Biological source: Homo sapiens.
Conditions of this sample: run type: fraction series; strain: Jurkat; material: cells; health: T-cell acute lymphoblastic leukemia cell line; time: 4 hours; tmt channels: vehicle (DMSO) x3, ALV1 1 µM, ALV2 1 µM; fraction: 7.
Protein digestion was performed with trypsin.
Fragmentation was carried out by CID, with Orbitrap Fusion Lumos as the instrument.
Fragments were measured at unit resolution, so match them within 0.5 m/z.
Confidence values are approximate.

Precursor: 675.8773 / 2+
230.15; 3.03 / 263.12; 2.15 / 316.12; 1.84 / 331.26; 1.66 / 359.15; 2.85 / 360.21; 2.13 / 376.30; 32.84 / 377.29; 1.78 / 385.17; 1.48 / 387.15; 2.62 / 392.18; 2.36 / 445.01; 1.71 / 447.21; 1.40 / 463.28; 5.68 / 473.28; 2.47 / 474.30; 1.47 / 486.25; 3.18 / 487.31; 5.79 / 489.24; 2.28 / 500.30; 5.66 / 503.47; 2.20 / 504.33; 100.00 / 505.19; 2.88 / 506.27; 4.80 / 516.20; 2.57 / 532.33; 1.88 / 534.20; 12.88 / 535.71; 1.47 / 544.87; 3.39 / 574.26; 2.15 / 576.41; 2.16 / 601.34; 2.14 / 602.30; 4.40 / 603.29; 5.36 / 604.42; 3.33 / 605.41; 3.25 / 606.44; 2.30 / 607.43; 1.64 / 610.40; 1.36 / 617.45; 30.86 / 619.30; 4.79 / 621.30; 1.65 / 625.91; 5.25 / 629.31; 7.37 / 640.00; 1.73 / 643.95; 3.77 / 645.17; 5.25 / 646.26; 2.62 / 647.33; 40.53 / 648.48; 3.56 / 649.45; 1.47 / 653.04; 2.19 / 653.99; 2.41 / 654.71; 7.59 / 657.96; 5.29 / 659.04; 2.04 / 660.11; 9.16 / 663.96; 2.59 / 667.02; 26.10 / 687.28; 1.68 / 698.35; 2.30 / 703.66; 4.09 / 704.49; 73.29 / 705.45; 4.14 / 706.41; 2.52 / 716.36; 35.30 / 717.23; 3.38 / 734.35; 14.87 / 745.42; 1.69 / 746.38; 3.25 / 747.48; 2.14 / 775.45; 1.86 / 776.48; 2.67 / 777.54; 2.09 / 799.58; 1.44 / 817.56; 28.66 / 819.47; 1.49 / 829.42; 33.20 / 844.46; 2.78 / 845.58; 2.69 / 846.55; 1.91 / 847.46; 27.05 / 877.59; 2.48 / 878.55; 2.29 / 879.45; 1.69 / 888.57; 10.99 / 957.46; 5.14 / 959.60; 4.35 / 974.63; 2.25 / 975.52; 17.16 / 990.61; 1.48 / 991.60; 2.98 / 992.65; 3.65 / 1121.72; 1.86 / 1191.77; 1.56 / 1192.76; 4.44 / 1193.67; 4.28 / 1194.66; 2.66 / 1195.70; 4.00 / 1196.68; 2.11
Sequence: FDEAALSIQK(tmt)
P(correct): 99%
Theoretical neutral mass: 1349.7394 Da
Precursor mass error: +0.5 ppm
Bonds covered: 8 of 9
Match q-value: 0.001
Order not shown by the fragments: F1-D2
Fragment ions:
mz,ion
376.30,y1
504.33,y2
617.45,y3
704.49,y4
817.56,y5
888.57,y6
959.60,y7
544.87,y8^2
263.12,b2
392.18,b3
463.28,b4
534.20,b5
647.33,b6
734.35,b7
847.46,b8
975.52,b9
487.31,y2-17
516.20,b5-18
629.31,b6-18
716.36,b7-18
829.42,b8-18
957.46,b9-18
506.27,a5
619.30,a6
667.02,p-18^2
377.29,y1 13C
505.19,y2 13C
648.48,b6 13C
705.45,y4 13C
717.23,b7-18 13C